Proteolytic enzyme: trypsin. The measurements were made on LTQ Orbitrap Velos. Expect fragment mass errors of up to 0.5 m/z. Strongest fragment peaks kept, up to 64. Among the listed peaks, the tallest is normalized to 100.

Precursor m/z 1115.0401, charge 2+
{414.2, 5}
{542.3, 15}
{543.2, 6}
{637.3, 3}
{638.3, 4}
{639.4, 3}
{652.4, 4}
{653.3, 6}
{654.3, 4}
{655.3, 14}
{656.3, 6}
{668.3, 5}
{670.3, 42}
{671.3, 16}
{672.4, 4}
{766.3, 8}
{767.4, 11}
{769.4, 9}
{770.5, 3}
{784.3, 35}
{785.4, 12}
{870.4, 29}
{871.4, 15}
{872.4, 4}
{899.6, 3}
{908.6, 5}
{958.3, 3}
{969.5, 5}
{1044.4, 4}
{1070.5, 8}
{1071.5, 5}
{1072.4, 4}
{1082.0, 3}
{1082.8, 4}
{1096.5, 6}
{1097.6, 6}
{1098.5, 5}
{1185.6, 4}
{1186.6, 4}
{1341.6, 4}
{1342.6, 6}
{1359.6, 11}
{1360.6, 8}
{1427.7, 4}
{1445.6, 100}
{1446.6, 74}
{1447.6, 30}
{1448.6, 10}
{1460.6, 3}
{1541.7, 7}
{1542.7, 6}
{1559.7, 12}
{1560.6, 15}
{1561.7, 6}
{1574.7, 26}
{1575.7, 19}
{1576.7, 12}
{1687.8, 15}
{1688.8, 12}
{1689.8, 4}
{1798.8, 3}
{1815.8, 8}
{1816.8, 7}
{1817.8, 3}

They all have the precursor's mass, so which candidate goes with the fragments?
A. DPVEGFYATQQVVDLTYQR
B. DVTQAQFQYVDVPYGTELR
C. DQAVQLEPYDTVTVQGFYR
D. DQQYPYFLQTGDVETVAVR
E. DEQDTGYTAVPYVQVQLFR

The answer is C, DQAVQLEPYDTVTVQGFYR. Ion matches (b and y): 0 for A, 1 for B, 20 for C, 1 for D and 1 for E.

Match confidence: confident
Ions assigned: 414.2 b4, 542.3 y4 or b5, 637.3 b6-H2O, 638.3 b6-NH3, 653.3 y5-NH3, 655.3 b6, 656.3 b6 M+1, 670.3 y5, 671.3 y5 M+1, 766.3 b7-H2O, 767.4 b7-NH3, 769.4 y6, 770.5 y6 M+1, 784.3 b7, 785.4 b7 M+1, 870.4 y7, 871.4 y7 M+1, 908.6 y15^2+, 969.5 y8, 1044.4 b9, 1070.5 y9, 1071.5 y9 M+1, 1185.6 y10, 1341.6 b12-H2O, 1342.6 b12-NH3, 1359.6 b12, 1360.6 b12 M+1, 1427.7 y12-H2O, 1445.6 y12, 1446.6 y12 M+1, 1460.6 b13, 1541.7 b14-H2O, 1559.7 b14, 1560.6 b14 M+1, 1574.7 y13, 1575.7 y13 M+1, 1687.8 y14 or b15, 1798.8 y15-NH3, 1815.8 y15, 1816.8 y15 M+1